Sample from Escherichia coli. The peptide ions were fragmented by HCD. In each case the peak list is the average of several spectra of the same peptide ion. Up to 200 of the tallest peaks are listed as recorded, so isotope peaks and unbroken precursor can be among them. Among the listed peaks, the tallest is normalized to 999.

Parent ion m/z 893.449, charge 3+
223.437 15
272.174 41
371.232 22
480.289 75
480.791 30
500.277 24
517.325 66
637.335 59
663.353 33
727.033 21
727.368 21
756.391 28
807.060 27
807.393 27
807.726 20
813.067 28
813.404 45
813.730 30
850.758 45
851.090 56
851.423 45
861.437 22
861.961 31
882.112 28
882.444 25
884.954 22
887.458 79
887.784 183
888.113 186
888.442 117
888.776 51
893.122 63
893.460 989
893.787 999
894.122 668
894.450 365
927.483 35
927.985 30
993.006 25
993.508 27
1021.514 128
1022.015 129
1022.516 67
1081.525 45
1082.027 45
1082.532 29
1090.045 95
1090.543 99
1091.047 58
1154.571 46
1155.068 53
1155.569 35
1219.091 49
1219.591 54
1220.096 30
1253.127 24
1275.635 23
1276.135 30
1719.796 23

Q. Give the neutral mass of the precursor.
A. Computed: 2677.325 Da. Method: (m/z − 1.00728) × 3.

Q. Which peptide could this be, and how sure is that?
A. KLEEHGMTQLGENHDITLDVSRR
Confidence in the match: firm

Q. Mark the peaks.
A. 371.23: b3 | 480.29: y8++ | 480.79: y8++ M+1 | 500.28: b4 | 517.33: y4 | 637.34: b5 | 663.35: y11++ | 756.39: y13++ | 813.07: y21+++ | 813.40: y21+++ M+1 | 813.73: y21+++ M+2 | 850.76: y22+++ | 851.09: y22+++ M+1 | 851.42: y22+++ M+2 | 887.46: precursor-H2O+++ | 887.78: precursor-NH3+++ | 888.11: precursor-NH3+++ M+1 | 888.44: precursor-NH3+++ M+2 | 888.78: precursor-NH3+++ M+3 | 893.46: precursor+++ | 893.79: precursor+++ M+1 | 894.12: precursor+++ M+2 | 894.45: precursor+++ M+3 | 927.48: y16++ | 927.99: y16++ M+1 | 993.01: y17++ | 993.51: y17++ M+1 | 1021.51: y18++ | 1022.02: y18++ M+1 | 1022.52: y18++ M+2 | 1081.53: b19++ | 1082.03: b19++ M+1 | 1082.53: b19++ M+2 | 1090.05: y19++ | 1090.54: y19++ M+1 | 1091.05: y19++ M+2 | 1154.57: y20++ | 1155.07: y20++ M+1 | 1155.57: y20++ M+2 | 1219.09: y21++ | 1219.59: y21++ M+1 | 1220.10: y21++ M+2 | 1275.64: y22++ | 1276.14: y22++ M+1 | 1719.80: b15